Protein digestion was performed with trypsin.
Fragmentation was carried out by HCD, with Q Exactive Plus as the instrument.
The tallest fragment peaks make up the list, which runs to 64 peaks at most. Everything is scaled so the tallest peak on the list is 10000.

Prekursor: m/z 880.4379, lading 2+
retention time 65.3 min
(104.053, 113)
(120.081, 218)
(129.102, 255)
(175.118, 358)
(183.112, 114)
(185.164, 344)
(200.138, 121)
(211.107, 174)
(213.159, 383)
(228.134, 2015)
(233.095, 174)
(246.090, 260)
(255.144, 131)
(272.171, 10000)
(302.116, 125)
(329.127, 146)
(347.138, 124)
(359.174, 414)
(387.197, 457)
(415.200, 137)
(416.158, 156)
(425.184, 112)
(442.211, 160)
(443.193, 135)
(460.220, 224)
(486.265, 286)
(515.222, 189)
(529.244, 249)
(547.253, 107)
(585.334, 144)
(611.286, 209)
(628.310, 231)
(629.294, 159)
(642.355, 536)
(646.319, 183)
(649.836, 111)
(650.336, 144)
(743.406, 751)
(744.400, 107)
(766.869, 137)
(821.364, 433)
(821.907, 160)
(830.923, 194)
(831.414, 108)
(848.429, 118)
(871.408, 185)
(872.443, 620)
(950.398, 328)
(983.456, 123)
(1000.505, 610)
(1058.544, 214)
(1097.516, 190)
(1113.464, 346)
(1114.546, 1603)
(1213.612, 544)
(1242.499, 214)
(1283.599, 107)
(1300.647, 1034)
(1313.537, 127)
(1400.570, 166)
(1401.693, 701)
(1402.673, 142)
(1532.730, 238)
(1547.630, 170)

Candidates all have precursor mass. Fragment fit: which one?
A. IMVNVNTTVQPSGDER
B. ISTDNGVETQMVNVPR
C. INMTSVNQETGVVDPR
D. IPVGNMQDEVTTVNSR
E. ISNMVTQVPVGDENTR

INMTSVNQETGVVDPR (C). Match counts for b and y ions: 1 for A, 2 for B, 20 for C, 1 for D and 3 for E.

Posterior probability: 0.99
Matched peaks: 104.05 (immonium M), 175.12 (y1), 200.14 (a2), 211.11 (b2-17), 228.13 (b2), 233.10 (int. MT), 246.09 (int. NM), 255.14 (y2-17), 272.17 (y2), 329.13 (int. NMT-18), 347.14 (int. NMT), 359.17 (b3), 387.20 (y3), 442.21 (b4-18), 443.19 (b4-17), 460.22 (b4), 486.27 (y4), 529.24 (b5-18), 547.25 (b5), 585.33 (y5), 628.31 (b6-18), 629.29 (b6-17), 642.36 (y6), 646.32 (b6), 743.41 (y7), 766.87 (y14^2), 872.44 (y8), 1000.51 (y9), 1097.52 (y10-17), 1114.55 (y10), 1213.61 (y11), 1300.65 (y12), 1401.69 (y13), 1532.73 (y14)
Likely interfering peptide: LVFSAEYEGGSEDAASK, 2+, precursor 880.40. Ions: 213.16 (b2), 821.36 (y9), 950.40 (y10), 1113.46 (y11), 1313.54 (y13), 1400.57 (y14)